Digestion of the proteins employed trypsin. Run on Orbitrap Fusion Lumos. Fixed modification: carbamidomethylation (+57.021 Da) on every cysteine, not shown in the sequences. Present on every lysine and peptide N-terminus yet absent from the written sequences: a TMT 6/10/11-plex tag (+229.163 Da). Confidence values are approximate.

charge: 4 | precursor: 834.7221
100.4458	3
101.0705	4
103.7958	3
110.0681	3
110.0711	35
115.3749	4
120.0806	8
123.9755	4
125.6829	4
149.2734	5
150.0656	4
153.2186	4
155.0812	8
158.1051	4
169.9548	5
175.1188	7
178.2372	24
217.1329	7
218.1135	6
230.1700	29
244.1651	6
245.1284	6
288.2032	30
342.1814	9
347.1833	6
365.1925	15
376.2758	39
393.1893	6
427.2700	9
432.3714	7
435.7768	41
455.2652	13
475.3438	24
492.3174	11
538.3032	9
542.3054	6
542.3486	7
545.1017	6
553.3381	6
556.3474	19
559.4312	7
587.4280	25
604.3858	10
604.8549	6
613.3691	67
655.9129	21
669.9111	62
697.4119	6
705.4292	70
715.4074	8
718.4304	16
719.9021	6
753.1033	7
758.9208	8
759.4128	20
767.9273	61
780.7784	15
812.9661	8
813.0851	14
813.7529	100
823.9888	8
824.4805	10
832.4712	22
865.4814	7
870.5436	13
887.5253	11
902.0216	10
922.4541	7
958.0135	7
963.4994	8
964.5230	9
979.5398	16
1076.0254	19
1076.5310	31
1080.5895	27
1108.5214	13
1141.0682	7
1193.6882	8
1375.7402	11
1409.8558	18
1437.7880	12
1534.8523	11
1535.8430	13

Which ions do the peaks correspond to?
  101.0705 imm(Q)
  110.0711 imm(H)
  120.0806 imm(F)
  155.0812 PG internal
  217.1329 PF-CO internal
  230.1700 tag ion
  245.1284 PF internal
  342.1814 PPF internal
  376.2758 y1
  393.1893 PGTH internal
  435.7768 b4²⁺
  455.2652 PPFI internal
  475.3438 y2
  492.3174 b5²⁺
  556.3474 b6²⁺
  559.4312 a1
  587.4280 b1
  604.3858 y3
  604.8549 b7-NH3²⁺
  613.3691 b7²⁺
  669.9111 b8²⁺
  705.4292 b9²⁺
  718.4304 y4
  758.9208 y11-H2O²⁺
  759.4128 y11-NH3²⁺
  767.9273 y11²⁺
  823.9888 b12-H2O²⁺
  824.4805 b12-NH3²⁺
  832.4712 y5
  870.5436 b4
  979.5398 y6
  1080.5895 y7
  1409.8558 b9
  1437.7880 y10
  1534.8523 y11
  1535.8430 y11 iso1

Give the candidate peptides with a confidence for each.
* KPADLQNLAPGTHPPFITFNNEVK [high, 99%]

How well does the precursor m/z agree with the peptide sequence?
The expected m/z is 834.7234, making the error -1.6 ppm.

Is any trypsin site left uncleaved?
Missed sites: 0.

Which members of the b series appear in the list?
b1, b4, b5, b6, b7, b8 and b9.